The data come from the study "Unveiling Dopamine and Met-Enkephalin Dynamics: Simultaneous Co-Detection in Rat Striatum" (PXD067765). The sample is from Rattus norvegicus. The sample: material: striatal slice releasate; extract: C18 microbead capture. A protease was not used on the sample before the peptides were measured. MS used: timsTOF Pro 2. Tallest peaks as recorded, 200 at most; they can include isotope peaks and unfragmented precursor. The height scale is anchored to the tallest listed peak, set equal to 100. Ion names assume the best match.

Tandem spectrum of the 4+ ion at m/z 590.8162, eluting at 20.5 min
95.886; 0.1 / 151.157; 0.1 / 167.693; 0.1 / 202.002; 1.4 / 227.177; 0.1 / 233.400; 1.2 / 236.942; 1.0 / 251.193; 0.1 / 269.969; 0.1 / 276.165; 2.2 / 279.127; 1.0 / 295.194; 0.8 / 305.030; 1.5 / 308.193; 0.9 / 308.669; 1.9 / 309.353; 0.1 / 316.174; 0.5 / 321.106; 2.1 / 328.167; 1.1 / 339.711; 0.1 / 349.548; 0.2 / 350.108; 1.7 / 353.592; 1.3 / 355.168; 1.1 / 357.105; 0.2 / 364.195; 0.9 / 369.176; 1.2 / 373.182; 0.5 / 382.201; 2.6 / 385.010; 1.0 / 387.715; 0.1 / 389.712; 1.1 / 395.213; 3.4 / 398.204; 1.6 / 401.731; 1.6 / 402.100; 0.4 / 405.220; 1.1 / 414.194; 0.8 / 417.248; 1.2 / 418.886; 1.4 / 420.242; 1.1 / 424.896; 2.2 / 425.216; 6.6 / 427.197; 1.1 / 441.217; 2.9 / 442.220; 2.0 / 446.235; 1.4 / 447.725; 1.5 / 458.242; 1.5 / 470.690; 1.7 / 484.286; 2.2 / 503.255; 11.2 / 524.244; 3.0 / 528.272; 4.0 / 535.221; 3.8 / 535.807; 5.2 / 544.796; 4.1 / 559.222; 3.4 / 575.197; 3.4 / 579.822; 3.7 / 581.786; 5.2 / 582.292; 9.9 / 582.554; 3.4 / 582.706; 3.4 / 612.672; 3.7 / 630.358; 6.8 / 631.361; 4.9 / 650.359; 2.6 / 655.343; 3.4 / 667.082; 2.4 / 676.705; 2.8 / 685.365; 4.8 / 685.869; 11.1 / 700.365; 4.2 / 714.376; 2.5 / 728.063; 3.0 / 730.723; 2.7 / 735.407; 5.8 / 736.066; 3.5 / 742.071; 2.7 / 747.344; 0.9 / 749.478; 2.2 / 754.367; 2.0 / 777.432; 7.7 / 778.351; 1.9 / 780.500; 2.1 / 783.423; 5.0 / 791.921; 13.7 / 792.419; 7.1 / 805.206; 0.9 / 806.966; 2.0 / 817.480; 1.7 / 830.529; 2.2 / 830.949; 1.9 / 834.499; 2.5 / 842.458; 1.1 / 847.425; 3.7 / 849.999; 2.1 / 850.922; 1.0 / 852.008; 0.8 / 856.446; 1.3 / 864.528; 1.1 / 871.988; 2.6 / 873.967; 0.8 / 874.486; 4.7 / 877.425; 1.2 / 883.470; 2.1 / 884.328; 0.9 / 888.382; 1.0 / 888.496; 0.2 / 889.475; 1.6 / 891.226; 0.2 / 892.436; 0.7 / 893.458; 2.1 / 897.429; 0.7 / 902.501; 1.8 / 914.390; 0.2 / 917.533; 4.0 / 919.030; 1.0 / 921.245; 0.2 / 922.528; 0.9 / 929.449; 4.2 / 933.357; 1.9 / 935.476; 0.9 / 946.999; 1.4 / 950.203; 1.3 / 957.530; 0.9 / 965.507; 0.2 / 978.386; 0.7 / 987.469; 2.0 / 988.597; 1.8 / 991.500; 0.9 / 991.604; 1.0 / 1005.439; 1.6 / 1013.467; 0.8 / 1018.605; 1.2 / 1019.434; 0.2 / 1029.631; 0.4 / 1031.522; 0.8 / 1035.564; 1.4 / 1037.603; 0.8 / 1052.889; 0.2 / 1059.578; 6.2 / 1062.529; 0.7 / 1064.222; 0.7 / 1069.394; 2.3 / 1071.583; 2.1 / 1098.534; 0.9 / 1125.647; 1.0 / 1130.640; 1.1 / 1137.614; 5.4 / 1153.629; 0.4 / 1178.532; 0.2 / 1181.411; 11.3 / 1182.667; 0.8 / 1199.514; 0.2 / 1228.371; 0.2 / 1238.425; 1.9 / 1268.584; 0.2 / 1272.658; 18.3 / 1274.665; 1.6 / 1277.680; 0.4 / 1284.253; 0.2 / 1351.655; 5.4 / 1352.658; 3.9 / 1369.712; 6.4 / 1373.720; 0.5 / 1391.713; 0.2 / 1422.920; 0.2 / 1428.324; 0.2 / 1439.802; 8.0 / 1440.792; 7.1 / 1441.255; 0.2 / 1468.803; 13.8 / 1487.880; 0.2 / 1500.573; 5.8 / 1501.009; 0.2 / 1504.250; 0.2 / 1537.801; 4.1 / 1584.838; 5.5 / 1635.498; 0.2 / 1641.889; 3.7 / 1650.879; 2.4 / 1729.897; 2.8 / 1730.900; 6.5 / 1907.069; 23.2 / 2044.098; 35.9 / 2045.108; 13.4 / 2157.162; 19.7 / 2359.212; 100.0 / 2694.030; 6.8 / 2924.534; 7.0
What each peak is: 503.255 = y4+ | 316.174 = y5++ | 389.712 = y6++ | 892.436 = y7+ | 991.500 = y8+ | 544.796 = y9++ | 919.030 = y15++ | 524.244 = b5+ | 395.213 = b7++ | 902.501 = b8+ | 1272.658 = b11+ | 424.896 = b11+++ | 1369.712 = b12+ | 685.365 = b12++ | 1468.803 = b13+ | 791.921 = b14++ | 528.272 = b14+++ | 1729.897 = b15+ | 1059.578 = b18++ | 1071.583 = y9-NH3+ | 777.432 = y13-H2O++ | 783.423 = b14-NH3++ | 856.446 = b15-H2O++ | 874.486 = a8+ | 1440.792 = a13+ | 458.242 = int PVNF | 484.286 = int LRVD | 792.419 = b14++ M+1
Candidate sequences: {"SDLHAHKLRVDPVNFKFLSH": 0.99}
Molecular formula: C108H166N32O28
Mass error: -8.1 ppm
Bonds covered: 10 of 19
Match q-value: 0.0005
Neutral mass: 2359.236 Da
Residues the ladder does not order: S1-A5, H6-K7, R9-D11, F17-L18, S19-H20